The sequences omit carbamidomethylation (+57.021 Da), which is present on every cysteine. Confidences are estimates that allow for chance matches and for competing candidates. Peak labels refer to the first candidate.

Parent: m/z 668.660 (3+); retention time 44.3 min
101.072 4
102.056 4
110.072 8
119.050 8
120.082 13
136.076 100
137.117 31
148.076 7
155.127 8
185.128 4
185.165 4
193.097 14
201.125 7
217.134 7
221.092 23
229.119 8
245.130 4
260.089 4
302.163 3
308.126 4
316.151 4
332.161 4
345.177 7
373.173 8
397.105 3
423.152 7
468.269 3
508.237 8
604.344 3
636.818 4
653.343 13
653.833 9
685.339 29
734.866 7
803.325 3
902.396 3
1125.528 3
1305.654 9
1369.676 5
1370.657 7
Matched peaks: [(155.127, "y1 +K[+8.0142]"), (302.163, "y2 +M[+15.9949]"), (803.325, "y6"), (902.396, "y7 +V"), (1125.528, "y9 +SK[+8.0142]"), (636.818, "y10^2+ +F"), (1369.676, "y11 +P"), (685.339, "y11^2+"), (734.866, "y12^2+ +V"), (221.092, "b2 +YG"), (308.126, "b3 +S"), (423.152, "b4 +D"), (137.117, "y1-H2O"), (653.343, "y11-CH4SO^2+"), (193.097, "a2"), (201.125, "internal DI-CO"), (217.134, "internal PF-CO"), (229.119, "internal DI"), (245.130, "internal PF"), (260.089, "internal GSD"), (316.151, "internal SDI"), (332.161, "internal PFS"), (373.173, "internal GSDI"), (468.269, "internal PFSK[+8.0142]"), (101.072, "imm. Q"), (102.056, "imm. E"), (120.082, "imm. F"), (136.076, "imm. Y")]
Candidate: YGSDIVPFSK[+8.0142]VDEEQM[+15.9949]K[+8.0142] (almost certain)
PTMs: a heavy SILAC label on K10, oxidation on M16 and a heavy SILAC label on K17
Molecular formula: C75[13C]12H134N16[15N]4O31S
Theoretical neutral mass: 2002.9529 Da
Explained intensity: 81%
Bond coverage: 11 of 16
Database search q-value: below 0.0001
Protein match: X-ray repair cross-complementing protein 5 (XRCC5, P13010)
Residues: 316-332
Order taken from the database: Y1-G2, S9-K10, D12-Q15

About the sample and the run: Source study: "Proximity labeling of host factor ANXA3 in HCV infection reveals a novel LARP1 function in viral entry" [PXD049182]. Conditions of this sample: organism: Homo sapiens; hepatitis C virus; strain: Huh7.5; material: cell lysate streptavidin pull-down; extract: biotinylated proteins, streptavidin enrichment, in-gel trypsin digest. The proteins had been digested by trypsin. Instrument used: Q Exactive. Fragmentation used: HCD.